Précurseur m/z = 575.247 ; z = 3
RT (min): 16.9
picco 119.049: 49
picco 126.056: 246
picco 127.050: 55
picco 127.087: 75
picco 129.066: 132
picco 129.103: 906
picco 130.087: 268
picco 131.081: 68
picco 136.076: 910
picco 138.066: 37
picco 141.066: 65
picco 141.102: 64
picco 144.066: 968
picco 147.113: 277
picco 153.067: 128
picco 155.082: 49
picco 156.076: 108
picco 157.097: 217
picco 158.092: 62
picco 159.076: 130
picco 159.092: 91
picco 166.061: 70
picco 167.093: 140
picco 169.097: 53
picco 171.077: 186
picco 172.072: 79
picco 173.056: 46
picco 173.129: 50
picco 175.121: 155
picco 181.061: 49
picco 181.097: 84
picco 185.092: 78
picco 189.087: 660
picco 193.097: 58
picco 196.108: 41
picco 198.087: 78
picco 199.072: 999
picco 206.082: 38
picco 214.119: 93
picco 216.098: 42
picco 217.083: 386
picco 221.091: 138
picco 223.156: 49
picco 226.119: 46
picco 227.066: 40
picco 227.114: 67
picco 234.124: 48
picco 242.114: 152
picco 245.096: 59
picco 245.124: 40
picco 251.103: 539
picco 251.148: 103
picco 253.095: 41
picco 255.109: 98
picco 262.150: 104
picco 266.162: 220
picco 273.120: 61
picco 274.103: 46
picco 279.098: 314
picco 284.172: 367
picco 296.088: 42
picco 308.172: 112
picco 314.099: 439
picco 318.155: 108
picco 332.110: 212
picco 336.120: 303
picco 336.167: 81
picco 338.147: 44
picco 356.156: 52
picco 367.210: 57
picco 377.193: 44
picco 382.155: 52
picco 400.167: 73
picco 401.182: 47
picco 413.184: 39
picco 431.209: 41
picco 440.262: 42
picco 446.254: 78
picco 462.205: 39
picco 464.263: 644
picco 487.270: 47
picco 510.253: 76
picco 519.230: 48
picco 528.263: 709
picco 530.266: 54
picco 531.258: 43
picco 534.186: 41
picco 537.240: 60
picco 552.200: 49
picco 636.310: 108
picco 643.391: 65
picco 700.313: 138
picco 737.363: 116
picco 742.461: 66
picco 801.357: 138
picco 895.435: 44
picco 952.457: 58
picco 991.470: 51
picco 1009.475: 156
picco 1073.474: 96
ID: DTDYGVGGGTTGDPM[Oxidation]HK (0.99)
Monoisotopic mass: 1722.7155 Da
Explained intensity: 58%
Cleavages seen: 10 of 16
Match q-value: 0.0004
Order not fixed by the main ion series: D1-T2, Y4-G5, G7-T10, G12-D13
Interpreted peaks:
* 147.11 = y1+
* 284.17 = y2+
* 431.21 = y3+
* 528.26 = y4+
* 700.31 = y6+
* 801.36 = y7+
* 401.18 = y7++
* 1073.47 = y11+
* 537.24 = y11++
* 217.08 = b2+
* 332.11 = b3+
* 552.20 = b5+
* 129.10 = y1-H2O+
* 130.09 = y1-NH3+
* 266.16 = y2-H2O+
* 367.21 = y3-CH4SO+
* 464.26 = y4-CH4SO+
* 510.25 = y4-H2O+
* 636.31 = y6-CH4SO+
* 737.36 = y7-CH4SO+
* 895.44 = y9-CH4SO+
* 952.46 = y10-CH4SO+
* 1009.48 = y11-CH4SO+
* 199.07 = b2-H2O+
* 314.10 = b3-H2O+
* 534.19 = b5-H2O+
* 189.09 = a2+
* 172.07 = internal-GGG
* 198.09 = internal-GGT-H2O
* 214.12 = internal-GVG
* 216.10 = internal-GGT
* 273.12 = internal-GGGT
* 274.10 = internal-TGD
* 336.12 = internal-DYG
* 382.16 = internal-PM[Oxidation]H
* 136.08 = immonium Y

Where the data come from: Enzyme: trypsin. The fragments were produced by HCD.